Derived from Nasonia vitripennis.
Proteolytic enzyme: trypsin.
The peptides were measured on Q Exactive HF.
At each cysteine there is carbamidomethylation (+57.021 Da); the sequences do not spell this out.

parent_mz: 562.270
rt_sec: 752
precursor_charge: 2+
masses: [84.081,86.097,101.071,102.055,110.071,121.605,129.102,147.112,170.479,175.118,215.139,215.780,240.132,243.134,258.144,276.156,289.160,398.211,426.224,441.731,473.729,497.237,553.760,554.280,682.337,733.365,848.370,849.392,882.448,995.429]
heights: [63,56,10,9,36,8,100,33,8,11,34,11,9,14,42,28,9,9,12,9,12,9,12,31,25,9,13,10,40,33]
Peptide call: KGTESVMDEK
Match confidence: strong, 90%
Modified residues: none
Cleavages seen: 4 of 9
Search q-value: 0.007
Protein: Signal transducer and activator of transcription (100121885, A0A7M7QWY5)
Location: 439-448
Species: Nasonia vitripennis
Neutral mass: 1122.525 Da
Stretches of unproven order: G2-M7
Peak annotations: [(84.081, "imm K-NH3"), (102.055, "imm E"), (129.102, "y1-H2O"), (147.112, "y1"), (258.144, "y2-H2O"), (276.156, "y2"), (398.211, "b4-H2O"), (553.760, "prec-NH3^2+"), (733.365, "b7"), (848.370, "b8"), (995.429, "y9")]